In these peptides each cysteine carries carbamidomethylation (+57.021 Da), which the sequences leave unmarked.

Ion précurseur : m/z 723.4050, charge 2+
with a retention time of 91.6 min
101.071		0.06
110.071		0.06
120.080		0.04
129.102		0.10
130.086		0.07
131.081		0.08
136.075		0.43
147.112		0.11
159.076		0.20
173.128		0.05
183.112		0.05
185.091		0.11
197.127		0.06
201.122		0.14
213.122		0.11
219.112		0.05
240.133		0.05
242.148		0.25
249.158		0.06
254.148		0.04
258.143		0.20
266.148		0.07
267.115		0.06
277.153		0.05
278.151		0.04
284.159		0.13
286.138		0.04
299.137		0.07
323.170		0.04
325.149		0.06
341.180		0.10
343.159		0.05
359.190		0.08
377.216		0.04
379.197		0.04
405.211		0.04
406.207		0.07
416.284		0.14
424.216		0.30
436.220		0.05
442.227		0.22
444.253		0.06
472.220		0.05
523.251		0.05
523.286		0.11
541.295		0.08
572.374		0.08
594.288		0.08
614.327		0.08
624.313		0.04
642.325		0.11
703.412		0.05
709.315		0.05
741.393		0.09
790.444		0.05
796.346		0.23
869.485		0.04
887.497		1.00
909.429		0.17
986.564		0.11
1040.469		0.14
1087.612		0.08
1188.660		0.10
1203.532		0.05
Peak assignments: 147.11 (y(1) +K), 416.28 (y(4) +GLV), 572.37 (y(6) +GV), 703.41 (y(7) +M), 790.44 (y(8) +S), 887.50 (y(9) +P), 444.25 (y(9)++), 986.56 (y(10) +V), 1087.61 (y(11) +T), 1188.66 (y(12) +T), 159.08 (b(2) +SA), 258.14 (b(3) +V), 359.19 (b(4) +T), 129.10 (y(1)-H2O), 130.09 (y(1)-NH3), 869.49 (y(9)-H2O), 240.13 (b(3)-H2O), 341.18 (b(4)-H2O), 442.23 (b(5)-H2O), 541.30 (b(6)-H2O), 131.08 (a(2)), 173.13 (int VT-CO), 183.11 (int VT-H2O), 185.09 (int PS), 197.13 (int VP), 201.12 (int VT), 266.15 (int VPS-H2O), 284.16 (int VPS), 472.22 (int PSMGV)
Proposed peptide: SAVTTVPSMGVGLVK (confidence 99%)
Modified residues: none
Chemical formula: C63H112N16O20S
Precursor error: -0.3 ppm
Explained intensity: 53%
Cleavages seen: 10 of 14
Protein: Zgc:153675 (zgc:153675, A0A671XZS8)
Location: 81-95
Organism: Sparus aurata

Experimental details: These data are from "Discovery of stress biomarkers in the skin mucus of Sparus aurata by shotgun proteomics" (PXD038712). Taxon: Sparus aurata. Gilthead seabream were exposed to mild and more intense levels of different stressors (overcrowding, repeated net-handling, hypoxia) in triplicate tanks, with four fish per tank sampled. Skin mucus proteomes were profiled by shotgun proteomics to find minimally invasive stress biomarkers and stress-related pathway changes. Sample details: material: skin mucus; treatment: hypoxia. Digested with trypsin. Acquisition instrument: Q Exactive.